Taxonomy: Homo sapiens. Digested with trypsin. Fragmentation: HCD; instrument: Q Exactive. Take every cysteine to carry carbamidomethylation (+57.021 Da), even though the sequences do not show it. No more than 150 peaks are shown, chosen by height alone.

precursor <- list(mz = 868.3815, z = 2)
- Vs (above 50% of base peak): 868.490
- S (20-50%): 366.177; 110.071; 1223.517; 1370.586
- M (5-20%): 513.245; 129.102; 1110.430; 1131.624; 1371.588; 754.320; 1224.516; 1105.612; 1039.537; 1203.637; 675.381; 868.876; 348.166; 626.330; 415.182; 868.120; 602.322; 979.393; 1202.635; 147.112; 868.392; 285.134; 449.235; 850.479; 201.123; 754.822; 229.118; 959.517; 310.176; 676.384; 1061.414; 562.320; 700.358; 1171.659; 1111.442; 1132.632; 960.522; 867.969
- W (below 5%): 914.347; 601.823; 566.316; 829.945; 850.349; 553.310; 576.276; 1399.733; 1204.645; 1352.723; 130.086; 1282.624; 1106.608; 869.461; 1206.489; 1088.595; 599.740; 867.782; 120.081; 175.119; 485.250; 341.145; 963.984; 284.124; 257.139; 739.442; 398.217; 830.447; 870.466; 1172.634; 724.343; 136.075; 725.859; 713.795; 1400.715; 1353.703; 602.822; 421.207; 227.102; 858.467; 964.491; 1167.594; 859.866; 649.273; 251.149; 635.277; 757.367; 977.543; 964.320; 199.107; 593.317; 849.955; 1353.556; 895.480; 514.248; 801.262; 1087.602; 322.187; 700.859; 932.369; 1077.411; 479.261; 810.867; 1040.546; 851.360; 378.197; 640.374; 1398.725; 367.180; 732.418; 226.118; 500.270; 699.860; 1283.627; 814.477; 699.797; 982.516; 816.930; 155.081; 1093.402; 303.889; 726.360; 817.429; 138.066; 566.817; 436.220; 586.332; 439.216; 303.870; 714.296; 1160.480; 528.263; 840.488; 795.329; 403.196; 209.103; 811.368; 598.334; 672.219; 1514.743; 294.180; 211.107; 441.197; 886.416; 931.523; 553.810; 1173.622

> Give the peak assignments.
110.071 [imm H], 120.081 [imm F], 129.102 [y1-H2O], 130.086 [y1-NH3], 136.075 [imm Y], 147.112 [y1], 201.123 [a2], 211.107 [b2-H2O], 229.118 [b2], 251.149 [internal LH], 257.139 [internal HF-CO], 285.134 [internal HF], 310.176 [y2], 348.166 [b3-H2O], 366.177 [b3], 367.180 [b3+i], 398.217 [internal LHF], 421.207 [y3-H2O], 439.216 [y3], 485.250 [a4], 513.245 [b4], 514.248 [b4+i], 576.276 [y4], 598.334 [a5], 626.330 [b5], 649.273 [b10^2], 713.795 [b11^2], 714.296 [b11^2+i], 754.320 [y11^2], 754.822 [y11^2+i], 757.367 [b6], 795.329 [b12^2], 810.867 [y12^2], 811.368 [y12^2+i], 850.349 [y6], 859.866 [precursor-NH3^2], 886.416 [b7], 979.393 [y7], 1093.402 [y8-NH3], 1110.430 [y8], 1111.442 [y8+i], 1160.480 [b9], 1206.489 [y9-NH3], 1223.517 [y9], 1224.516 [y9+i], 1353.556 [y10-NH3], 1370.586 [y10], 1371.588 [y10+i]

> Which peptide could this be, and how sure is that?
  DLHFLMECNHEYK, 0.99

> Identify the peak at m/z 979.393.
m/z 979.393, ion y7, the last 7 residues (ECNHEYK), charge 1+.

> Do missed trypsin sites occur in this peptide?
No.

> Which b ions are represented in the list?
b2, b3, b4, b5, b6, b7, b9, b10, b11 and b12.

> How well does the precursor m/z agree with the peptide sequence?
The calculated value is m/z 868.3820, and the resulting error is -0.6 ppm.